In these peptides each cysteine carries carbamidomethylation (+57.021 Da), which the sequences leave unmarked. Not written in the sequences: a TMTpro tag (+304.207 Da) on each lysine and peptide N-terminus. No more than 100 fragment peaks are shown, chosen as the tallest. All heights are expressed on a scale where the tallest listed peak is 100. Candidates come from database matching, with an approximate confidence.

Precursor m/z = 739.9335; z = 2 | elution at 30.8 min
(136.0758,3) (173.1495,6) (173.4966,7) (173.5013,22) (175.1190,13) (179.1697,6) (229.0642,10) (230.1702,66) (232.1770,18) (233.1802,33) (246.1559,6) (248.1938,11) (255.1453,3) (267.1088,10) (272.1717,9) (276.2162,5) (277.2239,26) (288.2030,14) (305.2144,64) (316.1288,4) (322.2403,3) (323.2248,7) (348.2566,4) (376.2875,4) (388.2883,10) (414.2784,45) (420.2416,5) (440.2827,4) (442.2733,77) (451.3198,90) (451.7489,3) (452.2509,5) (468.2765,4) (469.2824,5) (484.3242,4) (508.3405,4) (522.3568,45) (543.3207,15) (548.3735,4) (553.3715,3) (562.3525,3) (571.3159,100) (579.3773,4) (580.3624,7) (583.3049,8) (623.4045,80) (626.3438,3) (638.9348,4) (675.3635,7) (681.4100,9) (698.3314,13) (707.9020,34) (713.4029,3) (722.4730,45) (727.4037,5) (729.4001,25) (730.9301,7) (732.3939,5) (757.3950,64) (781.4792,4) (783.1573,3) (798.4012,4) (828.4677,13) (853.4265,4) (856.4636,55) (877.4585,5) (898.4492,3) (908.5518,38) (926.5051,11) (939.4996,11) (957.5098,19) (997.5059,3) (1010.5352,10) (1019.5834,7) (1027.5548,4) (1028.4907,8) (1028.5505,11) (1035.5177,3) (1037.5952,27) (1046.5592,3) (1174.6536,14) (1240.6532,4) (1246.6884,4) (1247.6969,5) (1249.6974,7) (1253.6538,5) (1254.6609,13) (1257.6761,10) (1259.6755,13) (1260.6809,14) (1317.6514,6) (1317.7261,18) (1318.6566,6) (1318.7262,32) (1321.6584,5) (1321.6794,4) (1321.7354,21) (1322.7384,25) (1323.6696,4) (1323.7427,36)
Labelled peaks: 451.3198 (y(1)); 522.3568 (y(2)); 623.4045 (y(3)); 722.4730 (y(4)); 908.5518 (y(5)); 1037.5952 (y(6)); 442.2733 (b(1)); 571.3159 (b(2)); 757.3950 (b(3)); 856.4636 (b(4)); 957.5098 (b(5)); 1028.5505 (b(6)); 1019.5834 (y(6)-H2O); 939.4996 (b(5)-H2O); 1010.5352 (b(6)-H2O); 414.2784 (a(1)); 543.3207 (a(2)); 729.4001 (a(3)); 828.4677 (a(4)); 730.9301 (precursor-H2O 2+); 316.1288 (int. EW); 305.2144 (cleaved tag)
Sequence: HEWVTAK 99%
Precursor error: -0.9 ppm
Share of listed intensity explained: 53%
Bonds covered: 6 of 6
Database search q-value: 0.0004
Measured neutral mass: 1477.852 Da
Residues the ladder does not order: none

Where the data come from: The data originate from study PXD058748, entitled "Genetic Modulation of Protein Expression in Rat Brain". Derived from Rattus norvegicus. Sample conditions: material: whole brain. Proteolysis was carried out with trypsin. Acquired on Orbitrap Fusion with HCD.